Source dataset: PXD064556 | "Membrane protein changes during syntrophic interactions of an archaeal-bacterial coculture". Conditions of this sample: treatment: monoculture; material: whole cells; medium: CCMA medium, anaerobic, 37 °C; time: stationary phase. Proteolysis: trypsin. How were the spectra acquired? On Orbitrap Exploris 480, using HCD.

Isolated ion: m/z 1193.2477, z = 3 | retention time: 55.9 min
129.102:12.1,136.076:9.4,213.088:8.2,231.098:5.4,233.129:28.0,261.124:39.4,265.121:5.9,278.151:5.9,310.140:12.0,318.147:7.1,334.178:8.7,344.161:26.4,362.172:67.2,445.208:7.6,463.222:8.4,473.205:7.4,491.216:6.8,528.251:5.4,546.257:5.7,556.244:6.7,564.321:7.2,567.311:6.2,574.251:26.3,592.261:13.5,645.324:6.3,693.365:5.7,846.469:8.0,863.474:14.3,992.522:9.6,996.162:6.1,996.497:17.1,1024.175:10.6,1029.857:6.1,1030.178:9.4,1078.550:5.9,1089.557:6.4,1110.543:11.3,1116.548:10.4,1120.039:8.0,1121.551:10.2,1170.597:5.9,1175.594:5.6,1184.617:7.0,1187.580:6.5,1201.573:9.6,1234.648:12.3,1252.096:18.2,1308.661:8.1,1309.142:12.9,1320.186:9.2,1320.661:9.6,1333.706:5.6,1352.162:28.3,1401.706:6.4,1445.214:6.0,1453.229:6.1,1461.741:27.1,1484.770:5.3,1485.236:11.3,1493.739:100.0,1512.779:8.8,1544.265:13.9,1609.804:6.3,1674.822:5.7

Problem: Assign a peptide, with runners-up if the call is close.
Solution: ETPYTPSVSLTYAMNEALEM[Oxidation]VLEEGLENRFK, probability 0.85; ETPYTPSVSLTYAM[Oxidation]NEALEMVLEEGLENRFK, probability 0.10

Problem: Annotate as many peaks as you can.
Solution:
129.102  y1-18
136.076  imm(Y)
213.088  b2-18
231.098  b2
233.129  int(PY-28)
261.124  int(PY)
265.121  int(YT)
310.140  b3-18
344.161  int(TPY-18)
362.172  int(TPY)
463.222  a4
473.205  b4-18
491.216  b4
546.257  int(PYTPS)
564.321  y4
574.251  b5-18
592.261  b5
645.324  int(PYTPSV)
693.365  y5
863.474  y7
992.522  y8
1116.548  y29(3+)
1120.039  y19(2+)
1121.551  y9
1187.580  p-17(3+)
1201.573  y20(2+)
1234.648  y10
1252.096  y21(2+)
1308.661  y22(2+)
1333.706  y11
1352.162  y23(2+)
1401.706  y24(2+)
1445.214  y25(2+)
1461.741  y26-64(2+)
1485.236  y26-17(2+)
1493.739  y26(2+)
1544.265  y27(2+)
1609.804  y13